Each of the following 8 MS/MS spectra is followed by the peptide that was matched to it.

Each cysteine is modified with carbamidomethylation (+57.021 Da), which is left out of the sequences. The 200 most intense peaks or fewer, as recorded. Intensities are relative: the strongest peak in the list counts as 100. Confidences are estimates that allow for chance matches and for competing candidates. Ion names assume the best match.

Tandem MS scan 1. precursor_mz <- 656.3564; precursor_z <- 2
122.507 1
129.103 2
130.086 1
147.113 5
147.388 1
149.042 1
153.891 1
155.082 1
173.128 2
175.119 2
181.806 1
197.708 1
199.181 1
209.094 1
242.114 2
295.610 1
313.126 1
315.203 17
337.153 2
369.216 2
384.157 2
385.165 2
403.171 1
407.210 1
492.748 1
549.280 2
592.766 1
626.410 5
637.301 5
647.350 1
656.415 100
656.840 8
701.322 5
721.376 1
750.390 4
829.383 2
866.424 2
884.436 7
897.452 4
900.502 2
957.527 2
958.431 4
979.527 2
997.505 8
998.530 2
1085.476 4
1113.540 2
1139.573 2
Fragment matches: 147.113 -> y1; 315.203 -> y3; 900.502 -> y8; 957.527 -> y9; 155.082 -> b2; 242.114 -> b3; 549.280 -> b6; 721.376 -> b8; 884.436 -> b9; 997.505 -> b10; 129.103 -> y1-H2O; 130.086 -> y1-NH3; 866.424 -> b9-H2O; 647.350 -> precursor-H2O++
First choice: GPSLGHTAYIPAK
Assignment confidence: high

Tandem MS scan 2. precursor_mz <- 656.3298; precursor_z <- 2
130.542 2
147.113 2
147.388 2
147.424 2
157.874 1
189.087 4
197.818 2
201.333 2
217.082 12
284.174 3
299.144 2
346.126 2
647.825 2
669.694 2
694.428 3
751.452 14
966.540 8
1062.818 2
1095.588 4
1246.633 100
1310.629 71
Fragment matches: 147.113 -> y1; 284.174 -> y2; 694.428 -> y6; 751.452 -> y7; 966.540 -> y9; 1095.588 -> y10; 217.082 -> b2; 346.126 -> b3; 189.087 -> a2; 647.825 -> precursor-NH3++
First choice: SEESQGPITVHK
Assignment confidence: high

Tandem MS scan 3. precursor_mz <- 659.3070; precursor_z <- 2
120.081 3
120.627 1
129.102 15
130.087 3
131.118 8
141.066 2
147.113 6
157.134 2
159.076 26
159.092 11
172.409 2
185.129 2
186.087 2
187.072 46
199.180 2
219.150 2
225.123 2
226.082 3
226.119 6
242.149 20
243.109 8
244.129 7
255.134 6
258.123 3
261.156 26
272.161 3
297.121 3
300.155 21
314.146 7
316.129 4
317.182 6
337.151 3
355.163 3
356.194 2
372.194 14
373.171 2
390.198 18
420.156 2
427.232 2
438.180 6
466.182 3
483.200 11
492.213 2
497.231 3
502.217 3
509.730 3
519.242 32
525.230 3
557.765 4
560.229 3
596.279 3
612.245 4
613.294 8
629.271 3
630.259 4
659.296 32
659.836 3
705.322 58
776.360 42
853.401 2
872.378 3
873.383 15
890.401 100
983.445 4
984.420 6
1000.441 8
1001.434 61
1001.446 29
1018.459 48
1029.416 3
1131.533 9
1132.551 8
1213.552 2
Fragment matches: 147.113 -> y1; 261.156 -> y2; 390.198 -> y3; 519.242 -> y4; 705.322 -> y5; 776.360 -> y6; 890.401 -> y7; 1018.459 -> y8; 509.730 -> y8++; 187.072 -> b2; 300.155 -> b3; 613.294 -> b6; 129.102 -> y1-H2O; 130.087 -> y1-NH3; 244.129 -> y2-NH3; 373.171 -> y3-NH3; 502.217 -> y4-NH3; 1000.441 -> y8-H2O; 1001.434 -> y8-NH3; 557.765 -> y9-NH3++; 525.230 -> b5-NH3; 159.076 -> a2; 272.161 -> a3; 157.134 -> AL-CO internal; 185.129 -> AL internal; 186.087 -> NA internal; 242.149 -> LQ internal; 243.109 -> QN internal; 258.123 -> AW internal; 314.146 -> QNA internal; 316.129 -> WE internal; 356.194 -> LQN internal; 427.232 -> ALQN internal; 159.092 -> W immonium
First choice: DALQNAWEENK
Assignment confidence: high

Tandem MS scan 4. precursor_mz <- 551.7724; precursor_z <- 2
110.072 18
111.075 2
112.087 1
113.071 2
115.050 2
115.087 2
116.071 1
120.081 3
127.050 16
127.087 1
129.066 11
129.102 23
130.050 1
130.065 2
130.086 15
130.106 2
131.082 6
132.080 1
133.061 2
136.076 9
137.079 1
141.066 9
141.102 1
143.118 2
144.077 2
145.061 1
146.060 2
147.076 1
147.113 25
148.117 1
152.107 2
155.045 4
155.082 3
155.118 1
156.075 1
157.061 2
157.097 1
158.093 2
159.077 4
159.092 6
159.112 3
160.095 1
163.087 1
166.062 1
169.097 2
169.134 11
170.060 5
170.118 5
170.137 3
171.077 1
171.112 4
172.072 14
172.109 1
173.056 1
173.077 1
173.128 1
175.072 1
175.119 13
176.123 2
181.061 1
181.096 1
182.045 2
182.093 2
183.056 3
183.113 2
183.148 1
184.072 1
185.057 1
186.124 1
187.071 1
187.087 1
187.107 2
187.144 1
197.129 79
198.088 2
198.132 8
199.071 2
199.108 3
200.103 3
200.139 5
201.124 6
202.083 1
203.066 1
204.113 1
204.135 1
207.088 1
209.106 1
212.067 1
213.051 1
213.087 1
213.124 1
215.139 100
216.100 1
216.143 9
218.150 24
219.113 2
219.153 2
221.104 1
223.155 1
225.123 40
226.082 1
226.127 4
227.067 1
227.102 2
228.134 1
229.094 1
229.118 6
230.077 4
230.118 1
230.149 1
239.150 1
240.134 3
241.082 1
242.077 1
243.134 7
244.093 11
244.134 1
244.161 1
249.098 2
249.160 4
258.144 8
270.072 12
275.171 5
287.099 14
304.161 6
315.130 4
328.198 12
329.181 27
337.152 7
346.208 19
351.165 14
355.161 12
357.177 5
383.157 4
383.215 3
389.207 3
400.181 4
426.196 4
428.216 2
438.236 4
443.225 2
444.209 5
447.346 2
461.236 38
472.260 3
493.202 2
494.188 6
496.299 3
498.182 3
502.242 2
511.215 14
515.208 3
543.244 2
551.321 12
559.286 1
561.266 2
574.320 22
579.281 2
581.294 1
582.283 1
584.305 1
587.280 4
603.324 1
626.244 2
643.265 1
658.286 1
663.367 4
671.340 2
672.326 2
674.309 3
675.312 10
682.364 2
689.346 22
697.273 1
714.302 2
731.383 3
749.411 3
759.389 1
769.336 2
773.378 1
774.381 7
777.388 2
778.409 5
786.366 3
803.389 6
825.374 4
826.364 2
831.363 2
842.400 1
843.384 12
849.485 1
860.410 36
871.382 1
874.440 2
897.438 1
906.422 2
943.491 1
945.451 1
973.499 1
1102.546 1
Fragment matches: 147.113 -> y1; 218.150 -> y2; 346.208 -> y3; 461.236 -> y4; 574.320 -> y5; 689.346 -> y6; 803.389 -> y7; 860.410 -> y8; 973.499 -> y9; 243.134 -> b2; 129.102 -> y1-H2O; 130.086 -> y1-NH3; 200.139 -> y2-H2O; 201.124 -> y2-NH3; 328.198 -> y3-H2O; 329.181 -> y3-NH3; 443.225 -> y4-H2O; 444.209 -> y4-NH3; 671.340 -> y6-H2O; 672.326 -> y6-NH3; 786.366 -> y7-NH3; 842.400 -> y8-H2O; 843.384 -> y8-NH3; 225.123 -> b2-H2O; 511.215 -> b5-H2O; 215.139 -> a2; 143.118 -> LG-CO internal; 144.077 -> GN-CO internal; 171.112 -> LG internal; 172.072 -> GN internal; 172.109 -> QA-CO internal; 200.103 -> QA internal; 202.083 -> ND-CO internal; 216.100 -> DQ-CO internal; 229.118 -> DL internal; 230.077 -> ND internal; 244.093 -> DQ internal; 287.099 -> GND internal; 315.130 -> DQA internal; 357.177 -> LDQ internal; 400.181 -> LGND internal; 428.216 -> LDQA internal; 148.117 -> y1 M+1; 173.077 -> GN internal M+1; 216.143 -> a2 M+1; 219.153 -> y2 M+1; 226.127 -> b2-H2O M+1
First choice: ELGNDLDQAK
Assignment confidence: high

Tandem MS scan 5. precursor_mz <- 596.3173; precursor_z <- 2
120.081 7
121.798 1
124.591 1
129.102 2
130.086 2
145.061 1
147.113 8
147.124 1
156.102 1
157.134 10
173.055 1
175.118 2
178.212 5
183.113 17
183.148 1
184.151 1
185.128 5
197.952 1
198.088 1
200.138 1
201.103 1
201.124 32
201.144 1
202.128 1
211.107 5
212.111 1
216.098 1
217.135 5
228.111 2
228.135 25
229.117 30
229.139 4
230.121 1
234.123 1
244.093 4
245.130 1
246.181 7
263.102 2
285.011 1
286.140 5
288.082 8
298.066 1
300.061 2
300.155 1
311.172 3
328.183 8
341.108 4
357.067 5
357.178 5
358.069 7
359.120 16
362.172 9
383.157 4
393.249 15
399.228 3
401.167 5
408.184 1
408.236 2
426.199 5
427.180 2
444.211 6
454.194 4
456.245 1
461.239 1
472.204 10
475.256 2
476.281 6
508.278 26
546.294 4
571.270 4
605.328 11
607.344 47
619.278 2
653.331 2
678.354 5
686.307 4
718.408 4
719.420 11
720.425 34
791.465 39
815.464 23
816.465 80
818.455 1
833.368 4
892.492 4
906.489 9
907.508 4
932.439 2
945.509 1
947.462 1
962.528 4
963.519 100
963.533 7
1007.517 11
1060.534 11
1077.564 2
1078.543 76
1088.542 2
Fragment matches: 147.113 -> y1; 246.181 -> y2; 393.249 -> y3; 508.278 -> y4; 607.344 -> y5; 720.425 -> y6; 791.465 -> y7; 906.489 -> y8; 963.519 -> y9; 1078.543 -> y10; 229.117 -> b2; 286.140 -> b3; 401.167 -> b4; 472.204 -> b5; 129.102 -> y1-H2O; 130.086 -> y1-NH3; 945.509 -> y9-H2O; 1060.534 -> y10-H2O; 211.107 -> b2-H2O; 383.157 -> b4-H2O; 454.194 -> b5-H2O; 201.124 -> a2; 444.211 -> a5; 145.061 -> DG-CO internal; 157.134 -> AI-CO internal; 173.055 -> DG internal; 185.128 -> AI internal; 244.093 -> GDA internal; 263.102 -> DF internal; 288.082 -> DGD internal; 300.155 -> DAI internal; 357.178 -> GDAI internal; 359.120 -> DGDA internal; 362.172 -> VDF internal; 461.239 -> VDFV internal; 475.256 -> IVDF internal; 120.081 -> F immonium; 202.128 -> a2 M+1; 212.111 -> b2-H2O M+1; 230.121 -> b2 M+1
First choice: LDGDAIVDFVK
Assignment confidence: high

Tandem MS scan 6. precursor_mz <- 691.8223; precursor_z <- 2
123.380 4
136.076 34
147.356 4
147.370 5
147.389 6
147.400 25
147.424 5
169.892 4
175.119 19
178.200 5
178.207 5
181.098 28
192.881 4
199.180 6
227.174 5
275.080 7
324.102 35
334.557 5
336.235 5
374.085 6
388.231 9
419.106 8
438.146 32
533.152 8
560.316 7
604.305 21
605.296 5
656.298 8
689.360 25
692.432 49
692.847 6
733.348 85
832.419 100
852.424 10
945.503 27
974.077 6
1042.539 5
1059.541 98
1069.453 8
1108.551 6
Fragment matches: 175.119 -> y1; 388.231 -> y4; 604.305 -> y6; 733.348 -> y7; 832.419 -> y8; 945.503 -> y9; 1059.541 -> y10; 324.102 -> b2; 438.146 -> b3; 275.080 -> CN internal; 136.076 -> Y immonium
First choice: YCNLVESEGGVR
Assignment confidence: high

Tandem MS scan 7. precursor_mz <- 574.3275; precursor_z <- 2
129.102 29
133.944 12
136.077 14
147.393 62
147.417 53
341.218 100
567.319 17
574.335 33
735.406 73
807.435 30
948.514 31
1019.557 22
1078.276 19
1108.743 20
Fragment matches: 341.218 -> y3; 567.319 -> y5; 735.406 -> y7; 948.514 -> y10; 1019.557 -> y11; 807.435 -> b9; 129.102 -> y1-H2O
First choice: KAAAAPAPEPPK
Assignment confidence: fairly high

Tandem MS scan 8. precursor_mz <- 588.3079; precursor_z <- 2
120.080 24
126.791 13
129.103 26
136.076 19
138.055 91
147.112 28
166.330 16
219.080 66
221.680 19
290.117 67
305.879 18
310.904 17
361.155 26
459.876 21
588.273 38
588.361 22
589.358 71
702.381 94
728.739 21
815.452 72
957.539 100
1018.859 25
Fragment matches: 147.112 -> y1; 702.381 -> y8; 957.539 -> y11; 219.080 -> b2; 290.117 -> b3; 361.155 -> b4; 129.103 -> y1-H2O
First choice: AM[+15.9949]AALGVAVDGGK
Assignment confidence: fairly high

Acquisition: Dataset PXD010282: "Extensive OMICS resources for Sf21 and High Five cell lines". The study's record names Spodoptera frugiperda and Trichoplusia ni. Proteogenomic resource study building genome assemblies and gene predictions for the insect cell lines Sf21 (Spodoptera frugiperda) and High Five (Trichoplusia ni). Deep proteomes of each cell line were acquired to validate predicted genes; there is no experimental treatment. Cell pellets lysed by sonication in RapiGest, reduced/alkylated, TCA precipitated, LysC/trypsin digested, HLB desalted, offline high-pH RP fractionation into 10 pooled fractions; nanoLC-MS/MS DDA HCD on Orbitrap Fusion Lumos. The protease here was trypsin. Charge deconvolution was applied to those fragments whose charge was readable.